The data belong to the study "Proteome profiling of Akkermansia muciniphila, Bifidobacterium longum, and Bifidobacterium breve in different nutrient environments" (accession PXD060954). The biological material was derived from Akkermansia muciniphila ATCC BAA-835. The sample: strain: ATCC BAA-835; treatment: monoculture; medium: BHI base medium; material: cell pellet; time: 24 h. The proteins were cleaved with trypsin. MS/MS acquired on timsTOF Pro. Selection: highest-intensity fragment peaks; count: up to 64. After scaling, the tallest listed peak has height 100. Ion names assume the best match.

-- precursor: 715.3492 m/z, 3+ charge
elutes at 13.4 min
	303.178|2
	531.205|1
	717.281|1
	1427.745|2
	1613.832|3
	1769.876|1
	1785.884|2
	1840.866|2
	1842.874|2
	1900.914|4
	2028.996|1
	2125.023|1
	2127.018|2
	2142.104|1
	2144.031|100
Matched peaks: 303.178 -> y2; 531.205 -> b5; 717.281 -> b6; 1427.745 -> y13; 1613.832 -> y14; 1785.884 -> y16; 1900.914 -> y17; 2028.996 -> y18; 2144.031 -> p
Putative peptide: DKDGN(+0.98)WVTSVRPTTPADQR
Match probability: 85%
Monoisotopic mass: 2143.0294 Da | Precursor error: -1.7 ppm | Cleavages seen: 6 of 18 | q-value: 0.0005 | From protein: Lipoprotein (Amuc_0700, B2UQ02) | Location: 109-127 | Species: Akkermansia muciniphila | Precursor neutral mass: 2143.026 Da